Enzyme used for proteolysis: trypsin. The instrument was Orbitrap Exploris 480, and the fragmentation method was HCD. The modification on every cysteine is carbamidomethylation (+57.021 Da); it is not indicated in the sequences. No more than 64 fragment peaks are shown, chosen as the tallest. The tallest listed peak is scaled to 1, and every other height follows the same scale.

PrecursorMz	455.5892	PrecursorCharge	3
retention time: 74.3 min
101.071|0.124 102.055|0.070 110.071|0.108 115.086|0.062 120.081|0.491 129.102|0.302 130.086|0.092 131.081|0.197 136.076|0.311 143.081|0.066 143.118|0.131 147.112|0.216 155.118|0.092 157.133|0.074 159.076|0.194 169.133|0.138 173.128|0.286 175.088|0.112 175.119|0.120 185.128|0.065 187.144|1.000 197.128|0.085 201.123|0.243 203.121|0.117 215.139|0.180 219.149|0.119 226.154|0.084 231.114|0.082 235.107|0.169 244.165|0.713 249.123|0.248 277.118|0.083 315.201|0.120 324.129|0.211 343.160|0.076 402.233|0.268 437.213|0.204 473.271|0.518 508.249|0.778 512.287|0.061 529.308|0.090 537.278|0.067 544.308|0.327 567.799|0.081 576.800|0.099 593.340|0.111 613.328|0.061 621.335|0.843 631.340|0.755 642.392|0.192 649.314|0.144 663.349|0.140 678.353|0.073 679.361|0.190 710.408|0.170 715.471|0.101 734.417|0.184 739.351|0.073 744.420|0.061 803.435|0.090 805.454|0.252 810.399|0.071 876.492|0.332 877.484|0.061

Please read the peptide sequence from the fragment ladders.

The precursor at m/z 455.5892, charge 3+, has a neutral mass of 1363.746 Da.

Take water plus a proton (19.018) as the start and read the y series from the C-terminus:
y1 147.112: +128.094 = K
y2 244.165: +97.053 = P
y3 315.201: +71.036 = A
y4 402.233: +87.032 = S
y5 473.271: +71.038 = A
y6 544.308: +71.037 = A
y7 631.340: +87.032 = S
y8 744.420: +113.080 = L/I
Step from the last y ion to MH+: 620.33 = a gap, not read here

Beginning at a proton (1.007), read the b ions from the N-terminus:
b 324.129: +323.122 = a mass that would fit H + W
b 437.213: +113.084 = L/I
b 508.249: +71.036 = A
b 621.335: +113.086 = L/I
b 734.417: +113.082 = L/I

These singly charged ions give only part of the sequence: <323.122>LALLSAASAPK. I and L are not distinguished.

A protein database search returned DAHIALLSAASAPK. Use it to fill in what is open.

DAH weighs 323.123, for the gap of 323.122.
Peptide mass: 1363.746 Da (calculated).

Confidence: high, 99%
Peaks accounted for: 110.071 immonium H | 115.086 internal-AA-CO | 129.102 y1-H2O | 130.086 y1-NH3 | 143.081 internal-AA | 147.112 y1 | 157.133 internal-IA-CO | 159.076 a2 | 173.128 internal-LS-CO | 185.128 internal-IA | 201.123 internal-LS | 226.154 y2-H2O | 244.165 y2 | 315.201 y3 | 324.129 b3 | 402.233 y4 | 437.213 b4 | 473.271 y5 | 508.249 b5 | 544.308 y6 | 593.340 a6 | 613.328 y7-H2O | 621.335 b6 | 631.340 y7 | 734.417 b7 | 744.420 y8 | 803.435 b8-H2O